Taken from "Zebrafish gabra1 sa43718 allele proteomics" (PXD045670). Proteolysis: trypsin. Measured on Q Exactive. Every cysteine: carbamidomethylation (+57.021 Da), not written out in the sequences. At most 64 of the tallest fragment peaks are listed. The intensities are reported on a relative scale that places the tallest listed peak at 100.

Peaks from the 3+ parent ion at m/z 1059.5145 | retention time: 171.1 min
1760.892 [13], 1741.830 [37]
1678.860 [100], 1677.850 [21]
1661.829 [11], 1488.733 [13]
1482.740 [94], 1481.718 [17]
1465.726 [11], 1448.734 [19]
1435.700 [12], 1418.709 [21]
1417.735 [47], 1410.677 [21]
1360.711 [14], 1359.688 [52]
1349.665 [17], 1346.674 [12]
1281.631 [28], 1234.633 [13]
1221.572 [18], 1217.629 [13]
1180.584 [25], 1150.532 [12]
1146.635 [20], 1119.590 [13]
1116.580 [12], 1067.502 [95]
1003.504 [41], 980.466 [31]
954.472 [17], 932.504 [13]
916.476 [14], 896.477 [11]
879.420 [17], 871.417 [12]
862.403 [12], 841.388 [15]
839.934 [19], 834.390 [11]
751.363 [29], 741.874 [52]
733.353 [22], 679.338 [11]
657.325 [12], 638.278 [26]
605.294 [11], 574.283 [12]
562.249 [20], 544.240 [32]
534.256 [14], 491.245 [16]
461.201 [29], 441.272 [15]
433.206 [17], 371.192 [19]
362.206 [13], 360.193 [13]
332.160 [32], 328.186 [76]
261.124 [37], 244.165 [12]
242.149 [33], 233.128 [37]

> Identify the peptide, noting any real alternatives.
LQEYAQTTSQALTPYAETISTQLM(ox)ENTK
Assignment confidence: confident, 99%

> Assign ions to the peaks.
362.206 is y3+, 491.245 is y4+, 638.278 is y5+, 751.363 is y6+, 879.420 is y7+, 980.466 is y8+, 1067.502 is y9+, 1180.584 is y10+, 1281.631 is y11+, 1410.677 is y12+, 1481.718 is y13+, 1741.830 is y15+, 871.417 is y15++, 242.149 is b2+, 371.192 is b3+, 534.256 is b4+, 605.294 is b5+, 733.353 is b6+, 834.390 is b7+, 1150.532 is b10+, 1221.572 is b11+, 1435.700 is b13+, 574.283 is y5-CH4SO+, 862.403 is y7-NH3+, 916.476 is y8-CH4SO+, 1003.504 is y9-CH4SO+, 1116.580 is y10-CH4SO+, 1217.629 is y11-CH4SO+, 1346.674 is y12-CH4SO+, 332.160 is int(PYA), 433.206 is int(TPYA), 461.201 is int(PYAE), 562.249 is int(PYAET)

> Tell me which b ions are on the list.
b2, b3, b4, b5, b6, b7, b10, b11 and b13.

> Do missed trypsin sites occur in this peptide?
No missed sites.